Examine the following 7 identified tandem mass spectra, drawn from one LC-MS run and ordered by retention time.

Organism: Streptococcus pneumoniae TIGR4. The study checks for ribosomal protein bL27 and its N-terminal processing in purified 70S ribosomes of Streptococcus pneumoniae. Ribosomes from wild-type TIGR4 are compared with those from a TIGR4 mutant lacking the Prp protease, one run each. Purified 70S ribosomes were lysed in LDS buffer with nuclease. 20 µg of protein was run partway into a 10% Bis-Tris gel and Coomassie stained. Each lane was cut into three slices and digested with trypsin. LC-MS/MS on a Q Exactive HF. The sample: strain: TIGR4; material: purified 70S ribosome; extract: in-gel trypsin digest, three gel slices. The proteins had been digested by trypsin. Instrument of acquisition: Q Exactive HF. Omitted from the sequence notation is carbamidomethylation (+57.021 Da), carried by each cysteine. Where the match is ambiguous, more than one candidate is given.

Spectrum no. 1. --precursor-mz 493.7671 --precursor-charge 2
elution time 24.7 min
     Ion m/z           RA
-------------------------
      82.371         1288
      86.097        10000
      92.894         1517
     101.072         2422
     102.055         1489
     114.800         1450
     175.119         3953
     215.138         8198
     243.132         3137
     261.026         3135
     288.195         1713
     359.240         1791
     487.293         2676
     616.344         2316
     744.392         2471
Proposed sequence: LEQEQALR
Certainty: 0.99
Could also be: nothing close
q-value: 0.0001 | Taxon: Streptococcus pneumoniae | Order not fixed by the main ion series: L1-E2, A6-L7
Peak identities: 86.097 L/I immonium, 101.072 Q immonium, 102.055 E immonium, 175.119 y1, 215.138 a2, 243.132 b2, 359.240 y3, 487.293 y4, 616.344 y5, 744.392 y6

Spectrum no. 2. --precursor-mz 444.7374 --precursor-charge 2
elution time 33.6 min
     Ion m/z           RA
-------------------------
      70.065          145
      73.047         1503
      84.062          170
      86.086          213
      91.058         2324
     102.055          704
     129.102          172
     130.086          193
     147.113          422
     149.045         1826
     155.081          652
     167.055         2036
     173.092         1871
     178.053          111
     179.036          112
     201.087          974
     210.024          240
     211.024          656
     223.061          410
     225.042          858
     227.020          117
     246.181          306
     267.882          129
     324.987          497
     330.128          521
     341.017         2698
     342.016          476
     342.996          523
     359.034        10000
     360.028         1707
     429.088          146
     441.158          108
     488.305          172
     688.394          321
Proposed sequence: AEAEELVK
Certainty: 0.90
Could also be: nothing close
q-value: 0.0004 | Taxon: Streptococcus pneumoniae | Order not fixed by the main ion series: A1-E2, A3-E4, E5-L6
Peak identities: 102.055 E immonium, 129.102 y1-H2O, 130.086 y1-NH3, 147.113 y1, 173.092 a2, 201.087 b2, 246.181 y2, 488.305 y4

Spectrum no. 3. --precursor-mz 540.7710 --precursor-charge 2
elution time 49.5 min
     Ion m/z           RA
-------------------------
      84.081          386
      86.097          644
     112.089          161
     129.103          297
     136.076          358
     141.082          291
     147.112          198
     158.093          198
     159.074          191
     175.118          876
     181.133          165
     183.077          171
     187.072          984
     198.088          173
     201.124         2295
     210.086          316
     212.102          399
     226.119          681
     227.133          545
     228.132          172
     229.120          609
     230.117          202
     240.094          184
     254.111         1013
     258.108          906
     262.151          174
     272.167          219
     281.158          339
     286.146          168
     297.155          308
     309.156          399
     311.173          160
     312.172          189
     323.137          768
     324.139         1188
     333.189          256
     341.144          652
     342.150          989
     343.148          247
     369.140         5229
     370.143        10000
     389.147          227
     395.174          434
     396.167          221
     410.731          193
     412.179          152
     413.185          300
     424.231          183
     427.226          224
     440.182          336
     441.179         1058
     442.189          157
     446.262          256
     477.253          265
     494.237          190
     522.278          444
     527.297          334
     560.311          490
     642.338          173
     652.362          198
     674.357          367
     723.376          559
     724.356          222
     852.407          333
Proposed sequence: DLEYNLASR
Certainty: 0.99
Could also be: nothing close
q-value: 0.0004 | Taxon: Streptococcus pneumoniae | Order not fixed by the main ion series: D1-L2, N5-L6
Peak identities: 86.097 L/I immonium, 136.076 Y immonium, 158.093 y1-NH3, 175.118 y1, 201.124 a2, 229.120 b2, 262.151 y2, 333.189 y3, 560.311 y5, 723.376 y6, 852.407 y7

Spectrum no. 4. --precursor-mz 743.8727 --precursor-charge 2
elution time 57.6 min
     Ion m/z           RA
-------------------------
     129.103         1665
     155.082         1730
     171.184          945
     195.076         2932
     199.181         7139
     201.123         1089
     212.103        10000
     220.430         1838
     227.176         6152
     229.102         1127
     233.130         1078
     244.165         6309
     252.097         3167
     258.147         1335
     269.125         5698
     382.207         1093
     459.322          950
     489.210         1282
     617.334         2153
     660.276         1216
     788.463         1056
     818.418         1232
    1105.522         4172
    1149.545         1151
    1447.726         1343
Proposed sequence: NPGIPYNNPMIEK
Certainty: 0.90
Could also be: nothing close
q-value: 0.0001 | Taxon: Streptococcus pneumoniae | Order not fixed by the main ion series: N1-P2, P5-N8, P9-K13
Peak identities: 129.103 y1-H2O, 155.082 internal-PG, 195.076 b2-NH3, 212.103 b2, 229.102 internal-PM, 252.097 b3-NH3, 258.147 y2-H2O, 269.125 b3, 382.207 b4, 489.210 internal-PYNN, 617.334 y5, 1105.522 y9

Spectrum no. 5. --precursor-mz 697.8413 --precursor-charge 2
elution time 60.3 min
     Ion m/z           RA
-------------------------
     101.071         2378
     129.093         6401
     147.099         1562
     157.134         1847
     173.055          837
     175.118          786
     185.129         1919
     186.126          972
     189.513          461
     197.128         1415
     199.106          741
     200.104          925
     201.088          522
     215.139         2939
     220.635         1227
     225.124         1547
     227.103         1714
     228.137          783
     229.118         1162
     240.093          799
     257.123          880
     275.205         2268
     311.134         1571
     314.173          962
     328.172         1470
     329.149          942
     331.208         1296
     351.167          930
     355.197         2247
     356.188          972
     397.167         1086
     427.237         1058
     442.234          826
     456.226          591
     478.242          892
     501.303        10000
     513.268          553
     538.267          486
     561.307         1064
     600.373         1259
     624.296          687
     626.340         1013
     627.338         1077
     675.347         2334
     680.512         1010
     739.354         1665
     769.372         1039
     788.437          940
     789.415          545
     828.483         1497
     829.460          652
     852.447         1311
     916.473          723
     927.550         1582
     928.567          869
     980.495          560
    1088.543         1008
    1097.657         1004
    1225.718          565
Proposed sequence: ELGDQINFM[Oxidation]GVR
Certainty: 0.90
Could also be: nothing close
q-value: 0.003 | Taxon: Streptococcus pneumoniae | Order not fixed by the main ion series: E1-D4, N7-F8, G10-V11
Peak identities: 101.071 Q immonium, 175.118 y1, 215.139 a2, 225.124 b2-H2O, 331.208 y3, 397.167 b4-H2O, 478.242 y4, 739.354 y6, 788.437 y7-CH4SO, 852.447 y7, 980.495 y8, 1088.543 y10-CH4SO
Likely also present: LAEQAQQVQAVVEVVPEKK (3+), giving 185.129 b2, 275.205 y2, 314.173 b3, 501.303 y4, 513.268 b5, 600.373 y5, 828.483 y7, 927.550 y8, 1097.657 y10, 1225.718 y11

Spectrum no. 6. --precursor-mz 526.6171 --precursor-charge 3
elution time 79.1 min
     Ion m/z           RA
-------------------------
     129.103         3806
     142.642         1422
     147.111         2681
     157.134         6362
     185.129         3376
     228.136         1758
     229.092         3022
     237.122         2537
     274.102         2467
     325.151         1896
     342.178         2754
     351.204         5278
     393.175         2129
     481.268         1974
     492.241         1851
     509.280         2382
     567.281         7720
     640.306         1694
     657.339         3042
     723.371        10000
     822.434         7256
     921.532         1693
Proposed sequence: ALLNNMVVGVSEGFK
Certainty: 0.99
Could also be: nothing close
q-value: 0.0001 | Taxon: Streptococcus pneumoniae | Order not fixed by the main ion series: A1-L2, L3-M6, G9-V10, S11-E12, G13-F14
Peak identities: 129.103 y1-H2O, 147.111 y1, 157.134 a2, 185.129 b2, 228.136 internal-LN, 342.178 internal-LNN, 351.204 y3, 509.280 b5-NH3, 567.281 y5, 640.306 b6-NH3, 657.339 b6, 723.371 y7, 822.434 y8

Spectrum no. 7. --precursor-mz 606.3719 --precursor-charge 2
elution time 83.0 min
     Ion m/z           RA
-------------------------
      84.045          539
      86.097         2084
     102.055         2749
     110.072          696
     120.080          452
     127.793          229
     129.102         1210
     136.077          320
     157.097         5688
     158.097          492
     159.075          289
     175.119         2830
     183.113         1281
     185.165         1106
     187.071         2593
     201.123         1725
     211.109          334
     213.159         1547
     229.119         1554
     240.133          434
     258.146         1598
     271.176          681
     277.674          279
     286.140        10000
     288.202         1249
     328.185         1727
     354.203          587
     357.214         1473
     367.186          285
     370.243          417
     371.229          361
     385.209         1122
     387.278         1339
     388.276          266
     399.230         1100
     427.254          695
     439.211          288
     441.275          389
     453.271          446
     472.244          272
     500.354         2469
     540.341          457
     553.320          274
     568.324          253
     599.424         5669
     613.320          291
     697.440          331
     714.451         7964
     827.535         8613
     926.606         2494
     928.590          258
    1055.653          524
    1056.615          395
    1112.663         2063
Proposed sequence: VGEVLDVLVLR
Certainty: 0.99
Could also be: nothing close
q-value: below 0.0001 | Taxon: Streptococcus pneumoniae | Order not fixed by the main ion series: L8-V9
Peak identities: 84.045 E-H2O immonium, 86.097 L/I immonium, 102.055 E immonium, 129.102 a2, 157.097 b2, 159.075 internal-GE-CO, 175.119 y1, 185.165 internal-VL-CO, 187.071 internal-GE, 201.123 internal-EV-CO, 211.109 internal-EV-H2O, 213.159 internal-VL, 229.119 internal-EV, 258.146 a3, 271.176 y2-NH3, 286.140 b3, 288.202 y2, 328.185 internal-VLD, 357.214 a4, 370.243 y3-NH3, 385.209 b4, 427.254 internal-VLDV, 500.354 y4, 599.424 y5, 613.320 b6, 714.451 y6, 827.535 y7, 926.606 y8, 1055.653 y9, 1112.663 y10